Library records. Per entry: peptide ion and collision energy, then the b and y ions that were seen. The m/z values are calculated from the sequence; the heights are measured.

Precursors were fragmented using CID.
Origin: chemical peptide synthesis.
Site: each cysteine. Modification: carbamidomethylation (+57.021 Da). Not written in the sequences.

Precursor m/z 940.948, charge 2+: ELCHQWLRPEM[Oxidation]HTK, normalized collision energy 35
385.219 <10>(y3) 514.271 <5>(y8++) 532.255 <15>(y4) 540.224 <10>(b4) 668.282 <20>(b5) 675.325 <5>(b10++) 739.870 <15>(y11++) 748.842 <5>(b11++)
758.350 <55>(y6) 817.372 <40>(b12++) 819.885 <20>(y12++) 854.361 <35>(b6) 867.896 <80>(b13++) 876.427 <100>(y13++) 914.451 <55>(y7) 967.445 <30>(b7)
1027.535 <15>(y8) 1123.547 <75>(b8) 1213.615 <30>(y9) 1341.673 <10>(y10) 1349.642 <45>(b10) 1478.732 <5>(y11) 1496.677 <10>(b11)

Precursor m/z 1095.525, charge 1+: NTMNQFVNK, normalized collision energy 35
347.138 <11>(b3) 360.224 <16>(y3) 461.181 <11>(b4) 507.293 <55>(y4) 589.240 <23>(b5) 635.351 <25>(y5) 736.308 <55>(b6) 749.394 <100>(y6)
835.377 <66>(b7) 880.435 <68>(y7) 949.420 <32>(b8) 981.482 <52>(y8)

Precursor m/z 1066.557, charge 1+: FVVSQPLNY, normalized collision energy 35
346.213 <2>(b3) 506.261 <100>(y4) 561.303 <15>(b5) 634.320 <5>(y5) 658.356 <2>(b6) 721.352 <9>(y6) 771.440 <8>(b7) 820.420 <7>(y7)
885.483 <20>(b8)

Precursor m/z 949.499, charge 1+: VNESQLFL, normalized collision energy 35
343.161 <2>(b3) 430.193 <2>(b4) 520.313 <3>(y4) 558.252 <11>(b5) 607.345 <3>(y5) 671.336 <56>(b6) 736.388 <3>(y6) 818.404 <100>(b7)

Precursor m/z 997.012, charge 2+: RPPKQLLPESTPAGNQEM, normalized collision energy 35
407.159 <2>(y3) 479.309 <5>(b4) 521.202 <3>(y4) 578.224 <3>(y5) 607.367 <20>(b5) 624.359 <2>(b11++) 649.261 <5>(y6) 672.885 <1>(b12++)
708.404 <2>(b13++) 720.452 <20>(b6) 736.915 <4>(b14++) 746.314 <69>(y7) 793.936 <11>(b15++) 821.909 <1>(y15++) 833.536 <100>(b7) 847.361 <14>(y8)
857.965 <21>(b16++) 918.962 <3>(y17++) 922.487 <56>(b17++) 930.588 <32>(b8) 934.393 <95>(y9) 1059.631 <79>(b9) 1063.436 <1>(y10) 1146.663 <10>(b10)
1160.489 <69>(y11) 1247.711 <58>(b11) 1273.573 <9>(y12) 1344.763 <2>(b12) 1386.657 <2>(y13) 1415.801 <13>(b13) 1472.822 <6>(b14) 1514.716 <1>(y14)
1586.865 <6>(b15) 1739.863 <7>(y16)

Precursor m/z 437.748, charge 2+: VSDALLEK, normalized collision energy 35
147.113 <3>(y1) 187.108 <28>(b2) 276.155 <4>(y2) 302.135 <4>(b3) 344.697 <2>(y6++) 373.172 <4>(b4) 388.213 <1>(y7++) 389.239 <8>(y3)
486.256 <4>(b5) 502.324 <9>(y4) 573.361 <13>(y5) 599.340 <3>(b6) 688.388 <100>(y6) 728.383 <4>(b7) 775.420 <50>(y7)